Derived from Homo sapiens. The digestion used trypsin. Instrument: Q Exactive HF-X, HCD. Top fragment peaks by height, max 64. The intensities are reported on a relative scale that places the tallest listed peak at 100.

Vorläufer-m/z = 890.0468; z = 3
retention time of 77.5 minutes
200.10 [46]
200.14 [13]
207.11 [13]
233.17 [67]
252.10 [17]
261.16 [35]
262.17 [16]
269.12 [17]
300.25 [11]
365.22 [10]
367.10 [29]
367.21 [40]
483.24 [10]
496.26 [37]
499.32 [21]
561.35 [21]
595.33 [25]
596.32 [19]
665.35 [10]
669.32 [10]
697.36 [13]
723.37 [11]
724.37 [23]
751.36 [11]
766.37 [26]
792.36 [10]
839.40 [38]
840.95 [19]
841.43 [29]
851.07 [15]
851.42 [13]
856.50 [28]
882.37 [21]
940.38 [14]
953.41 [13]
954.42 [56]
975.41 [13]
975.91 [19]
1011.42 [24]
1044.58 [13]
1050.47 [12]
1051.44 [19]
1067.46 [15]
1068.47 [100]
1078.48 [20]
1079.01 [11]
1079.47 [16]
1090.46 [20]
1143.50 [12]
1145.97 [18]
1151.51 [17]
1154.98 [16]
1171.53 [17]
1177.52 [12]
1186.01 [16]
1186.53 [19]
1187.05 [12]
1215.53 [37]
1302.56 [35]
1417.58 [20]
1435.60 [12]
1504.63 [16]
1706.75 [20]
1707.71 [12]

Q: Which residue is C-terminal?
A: Lysine, written K.

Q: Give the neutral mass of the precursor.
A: Computed: 2667.119 Da. Method: (m/z − 1.00728) × 3.

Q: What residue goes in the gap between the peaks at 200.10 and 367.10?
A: Difference 167.00, in line with serine (S) with phosphorylation (residue mass 167.00).

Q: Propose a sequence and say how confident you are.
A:
1) AQS[Phospho]PFTHITTSDSFNDDEVESEK[Label:2H(4)] (confident)

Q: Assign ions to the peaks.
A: [(367.21, "y3"), (496.26, "y4"), (595.33, "y5"), (724.37, "y6"), (839.40, "y7"), (954.42, "y8"), (1068.47, "y9"), (1215.53, "y10"), (1302.56, "y11"), (1417.58, "y12"), (1504.63, "y13"), (1151.51, "y20++"), (200.10, "b2"), (367.10, "b3"), (262.17, "y2-H2O"), (1051.44, "y9-NH3"), (269.12, "b3-H3PO4"), (751.36, "b7-H3PO4"), (1435.60, "b13-H2O"), (483.24, "int. PFTH"), (596.32, "int. PFTHI"), (697.36, "int. PFTHIT")]

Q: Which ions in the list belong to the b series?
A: b2 and b3.

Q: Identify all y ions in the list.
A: y3, y4, y5, y6, y7, y8, y9, y10, y11, y12, y13 and y20.

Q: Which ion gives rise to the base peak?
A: At m/z 1068.47: y9, corresponding to the last 9 residues (NDDEVESEK), charge 1+.

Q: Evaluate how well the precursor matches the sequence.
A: Computed m/z 890.0461, giving +0.8 ppm error.